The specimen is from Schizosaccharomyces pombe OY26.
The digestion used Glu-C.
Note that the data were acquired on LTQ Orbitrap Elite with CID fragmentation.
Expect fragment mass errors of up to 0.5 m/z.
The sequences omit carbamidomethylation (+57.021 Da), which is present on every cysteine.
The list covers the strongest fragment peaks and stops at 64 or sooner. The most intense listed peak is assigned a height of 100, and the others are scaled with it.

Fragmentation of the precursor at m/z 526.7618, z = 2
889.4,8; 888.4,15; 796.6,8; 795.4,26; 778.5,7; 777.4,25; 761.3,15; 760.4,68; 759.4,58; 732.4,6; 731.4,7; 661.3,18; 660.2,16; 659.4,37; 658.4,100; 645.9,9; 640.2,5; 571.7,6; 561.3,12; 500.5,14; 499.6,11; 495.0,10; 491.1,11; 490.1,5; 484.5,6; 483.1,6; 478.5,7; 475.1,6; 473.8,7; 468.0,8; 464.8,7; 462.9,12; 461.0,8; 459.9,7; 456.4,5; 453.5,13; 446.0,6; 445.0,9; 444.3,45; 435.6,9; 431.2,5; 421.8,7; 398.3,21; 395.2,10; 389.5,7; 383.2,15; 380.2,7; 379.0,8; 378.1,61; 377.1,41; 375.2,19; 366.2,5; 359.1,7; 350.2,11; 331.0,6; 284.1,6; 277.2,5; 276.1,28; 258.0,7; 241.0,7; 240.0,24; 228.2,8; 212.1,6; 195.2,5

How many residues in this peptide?
Length: 8 residues.

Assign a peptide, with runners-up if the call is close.
QEHPWVKE (confident, 99%)

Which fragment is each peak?
276.1 [y2]; 375.2 [y3]; 561.3 [y4]; 658.4 [y5]; 795.4 [y6]; 398.3 [y6 2+]; 462.9 [y7 2+]; 395.2 [b3]; 777.4 [b6]; 640.2 [y5-H2O]; 240.0 [b2-H2O]; 377.1 [b3-H2O]; 378.1 [b3-NH3]; 475.1 [b4-NH3]; 661.3 [b5-NH3]; 759.4 [b6-H2O]; 760.4 [b6-NH3]; 888.4 [b7-NH3]; 379.0 [b3-NH3 iso1]; 659.4 [y5 iso1]; 761.3 [b6-NH3 iso1]; 778.5 [b6 iso1]; 889.4 [b7-NH3 iso1]

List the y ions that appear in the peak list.
y2, y3, y4, y5, y6 and y7.

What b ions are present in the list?
b3 and b6.

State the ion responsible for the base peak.
m/z 658.4 = y5; the last 5 residues (PWVKE), charge 1+.

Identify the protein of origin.
Probable ATP-citrate synthase subunit 2 (SPAC22A12.16, O13907), residues 73 to 80.